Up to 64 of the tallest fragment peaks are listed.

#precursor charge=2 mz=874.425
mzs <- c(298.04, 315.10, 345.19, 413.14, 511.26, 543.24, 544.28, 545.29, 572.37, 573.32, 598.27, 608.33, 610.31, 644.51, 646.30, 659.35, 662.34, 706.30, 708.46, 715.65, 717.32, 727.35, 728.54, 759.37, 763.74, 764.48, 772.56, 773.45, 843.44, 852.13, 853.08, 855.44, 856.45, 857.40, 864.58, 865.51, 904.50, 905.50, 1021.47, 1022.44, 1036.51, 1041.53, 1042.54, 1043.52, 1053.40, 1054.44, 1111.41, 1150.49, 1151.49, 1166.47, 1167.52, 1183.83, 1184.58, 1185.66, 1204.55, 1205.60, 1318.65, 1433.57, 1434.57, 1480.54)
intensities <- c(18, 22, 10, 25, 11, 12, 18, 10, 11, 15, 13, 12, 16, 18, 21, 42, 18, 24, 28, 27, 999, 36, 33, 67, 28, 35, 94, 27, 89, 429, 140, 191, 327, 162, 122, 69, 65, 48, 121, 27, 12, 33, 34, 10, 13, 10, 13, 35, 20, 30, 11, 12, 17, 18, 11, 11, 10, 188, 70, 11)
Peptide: WQPGEEPAGSVVQDSR(+6)
P(correct): 65%
Other candidates: nothing close
Neutral mass: 1746.835 Da
Peak assignments: 1021.47 y10; 1150.49 y11; 1433.57 y14; 717.32 y14++; 315.10 b2; 727.35 b6; 708.46 y14-H2O++; 772.56 y15-H2O++; 1151.49 y11 isotope; 1434.57 y14 isotope

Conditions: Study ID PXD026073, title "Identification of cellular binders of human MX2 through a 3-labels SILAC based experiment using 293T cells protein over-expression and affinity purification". The sample is from Homo sapiens. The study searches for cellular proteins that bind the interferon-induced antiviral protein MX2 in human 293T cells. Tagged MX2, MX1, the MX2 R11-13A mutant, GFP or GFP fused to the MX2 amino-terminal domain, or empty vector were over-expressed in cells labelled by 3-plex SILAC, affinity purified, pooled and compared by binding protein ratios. Sample details: strain: 293T; material: cell lysate; extract: streptavidin affinity purification. Proteolysis: trypsin. Instrument for these spectra: LTQ Orbitrap Velos. MS2 resolution: low (0.5 m/z tolerance).